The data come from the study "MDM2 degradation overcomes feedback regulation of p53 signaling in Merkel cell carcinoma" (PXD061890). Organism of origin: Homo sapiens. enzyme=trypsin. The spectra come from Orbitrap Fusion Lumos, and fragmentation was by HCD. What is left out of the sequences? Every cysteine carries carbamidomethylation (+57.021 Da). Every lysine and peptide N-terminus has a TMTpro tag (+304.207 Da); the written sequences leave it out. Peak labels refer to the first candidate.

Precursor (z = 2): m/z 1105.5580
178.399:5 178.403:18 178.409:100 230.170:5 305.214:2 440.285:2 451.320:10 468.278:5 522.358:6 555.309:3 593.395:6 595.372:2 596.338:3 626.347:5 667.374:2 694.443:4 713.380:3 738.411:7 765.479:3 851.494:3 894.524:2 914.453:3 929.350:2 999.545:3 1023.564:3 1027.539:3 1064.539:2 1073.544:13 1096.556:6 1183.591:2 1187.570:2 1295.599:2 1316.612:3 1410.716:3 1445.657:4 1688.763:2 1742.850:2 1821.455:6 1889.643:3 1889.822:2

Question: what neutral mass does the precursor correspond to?
2209.101 Da, the result of (m/z minus 1.00728) times 2.

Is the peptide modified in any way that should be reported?
None.

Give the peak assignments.
305.214 = intact tag, 440.285 = a_1, 451.320 = y_1, 468.278 = b_1, 522.358 = y_2, 555.309 = b_2, 593.395 = y_3, 626.347 = b_3, 694.443 = y_4, 713.380 = b_4, 765.479 = y_5, 894.524 = y_6, 914.453 = b_7, 999.545 = a_8, 1023.564 = y_7, 1027.539 = b_8, 1096.556 = precursor-H2O++, 1183.591 = y_8, 1187.570 = b_9, 1316.612 = b_10, 1410.716 = y_11, 1445.657 = b_11, 1688.763 = b_14, 1742.850 = y_15

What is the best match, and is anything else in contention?
YSASSGGLCEEATAAK
Confidence: 90%

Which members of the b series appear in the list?
b1, b2, b3, b4, b7, b8, b9, b10, b11 and b14.

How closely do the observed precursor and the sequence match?
Calculated m/z 1105.5664 implies an error of -7.6 ppm.

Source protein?
Mediator of RNA polymerase II transcription subunit 13 (MED13, Q9UHV7), residues 394 to 409.